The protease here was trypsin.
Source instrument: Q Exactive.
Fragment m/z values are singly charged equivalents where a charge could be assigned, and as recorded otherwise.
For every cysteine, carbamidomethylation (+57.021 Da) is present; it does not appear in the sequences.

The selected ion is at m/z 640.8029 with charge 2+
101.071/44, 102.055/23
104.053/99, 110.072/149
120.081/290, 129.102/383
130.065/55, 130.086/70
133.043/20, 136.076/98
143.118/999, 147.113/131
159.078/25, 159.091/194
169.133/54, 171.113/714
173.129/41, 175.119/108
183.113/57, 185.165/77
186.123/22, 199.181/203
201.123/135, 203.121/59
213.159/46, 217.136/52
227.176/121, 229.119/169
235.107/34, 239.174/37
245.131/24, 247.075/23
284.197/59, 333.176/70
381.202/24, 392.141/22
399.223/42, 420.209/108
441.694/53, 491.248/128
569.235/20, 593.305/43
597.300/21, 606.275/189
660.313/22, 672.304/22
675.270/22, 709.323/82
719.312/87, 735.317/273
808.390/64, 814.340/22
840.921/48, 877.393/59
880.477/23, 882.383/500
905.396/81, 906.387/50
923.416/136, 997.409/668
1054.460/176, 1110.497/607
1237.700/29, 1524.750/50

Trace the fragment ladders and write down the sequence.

The precursor appears at m/z 640.8029 with charge 2+; its neutral mass is 1279.591 Da.

y-ion series, C-terminus onward, starting at 19.018 (water plus a proton):
y1 147.113: +128.095 = K
y(n) 333.176: +186.063 = a gap that fits W, or A + D, or E + G (order open)
y(n) 420.209: +87.033 = S
y(n) 491.248: +71.039 = A
y(n) 606.275: +115.027 = D
y(n) 735.317: +129.042 = E
y(n) 882.383: +147.066 = F
y(n) 997.409: +115.026 = D
y(n) 1110.497: +113.088 = L/I
What remains between the final y ion and the whole peptide (MH+)? 170.10 = a gap that fits A + V, or G + L/I (order open)

b-ion series, N-terminus onward, starting at 1.007 (a proton):
b2 171.113: +170.106 = a gap that fits A + V, or G + L/I (order open)
b3 284.197: +113.084 = L/I
b4 399.223: +115.026 = D

Result: [170.106]LDFEDAS[186.063]K, incomplete where a mass is shown. L stands for leucine or isoleucine, which have the same mass.

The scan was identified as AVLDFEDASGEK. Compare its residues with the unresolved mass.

- AV: calculated 170.106, observed 170.106
- GE: calculated 186.064, observed 186.063
Total: 1279.593 Da calculated, 1279.591 Da from the precursor.

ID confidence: 0.99
Fragment matches: 102.055 [immonium E]; 120.081 [immonium F]; 129.102 [y1-H2O]; 130.086 [y1-NH3]; 143.118 [a2]; 147.113 [y1]; 159.078 [AS internal]; 171.113 [b2]; 185.165 [VL-CO internal]; 201.123 [LD-CO internal]; 213.159 [VL internal]; 229.119 [LD internal]; 284.197 [b3]; 333.176 [y3]; 399.223 [b4]; 420.209 [y4]; 441.694 [y8^2+]; 491.248 [y5]; 606.275 [y6]; 735.317 [y7]; 882.383 [y8]; 997.409 [y9]; 1110.497 [y10]